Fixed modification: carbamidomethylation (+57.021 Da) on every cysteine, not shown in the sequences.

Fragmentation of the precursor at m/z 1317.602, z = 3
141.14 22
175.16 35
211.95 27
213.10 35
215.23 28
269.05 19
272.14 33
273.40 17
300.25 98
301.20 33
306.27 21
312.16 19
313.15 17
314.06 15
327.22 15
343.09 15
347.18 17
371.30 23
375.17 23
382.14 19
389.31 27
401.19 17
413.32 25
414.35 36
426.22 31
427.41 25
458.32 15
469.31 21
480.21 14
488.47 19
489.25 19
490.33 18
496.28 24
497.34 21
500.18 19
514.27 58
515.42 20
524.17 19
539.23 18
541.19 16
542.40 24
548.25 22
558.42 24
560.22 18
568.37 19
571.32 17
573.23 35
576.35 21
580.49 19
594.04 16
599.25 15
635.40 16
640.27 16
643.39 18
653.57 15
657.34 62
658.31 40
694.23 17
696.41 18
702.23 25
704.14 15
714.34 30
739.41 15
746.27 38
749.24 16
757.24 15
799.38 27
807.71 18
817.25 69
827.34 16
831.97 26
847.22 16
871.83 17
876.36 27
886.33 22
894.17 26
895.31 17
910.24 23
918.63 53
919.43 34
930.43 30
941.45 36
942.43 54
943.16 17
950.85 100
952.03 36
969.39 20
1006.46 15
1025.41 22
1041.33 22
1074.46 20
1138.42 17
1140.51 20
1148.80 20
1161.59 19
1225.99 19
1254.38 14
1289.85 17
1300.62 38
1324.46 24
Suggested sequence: LWLTPSQQTDGINPDVNATPGGYNSVSDEQM(+15.99)ANQMR (80%); LWLTPSQQTDGINPDVNATPGGYNSVSDEQMANQM(+15.99)R (5%)
Too few site-determining ions to place the modification firmly.
Source protein: Putative virion structural protein 24 (SPN3US_0255, G5DEZ8)
Position in protein: 256-291
Measured neutral mass: 3949.784 Da
Peaks accounted for for the first candidate:
300.25,b2
514.27,b4
175.16,y1
272.14,a2
413.32,b3
1324.46,y11
496.28,b4-H2O
548.25,y4
306.27,y2
515.42,b4 M+1
1138.42,y9
1006.46,y8-NH3

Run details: Sample: Salmonella phage SPN3US. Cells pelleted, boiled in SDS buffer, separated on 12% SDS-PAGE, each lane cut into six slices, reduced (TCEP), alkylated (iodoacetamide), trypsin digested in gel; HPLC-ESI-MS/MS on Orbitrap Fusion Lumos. Conditions of this sample: material: cells; medium: M9CA medium with glucose. Proteins were proteolysed with trypsin. The instrument in this experiment was Orbitrap Fusion Lumos. Fragment tolerance: 0.5 m/z.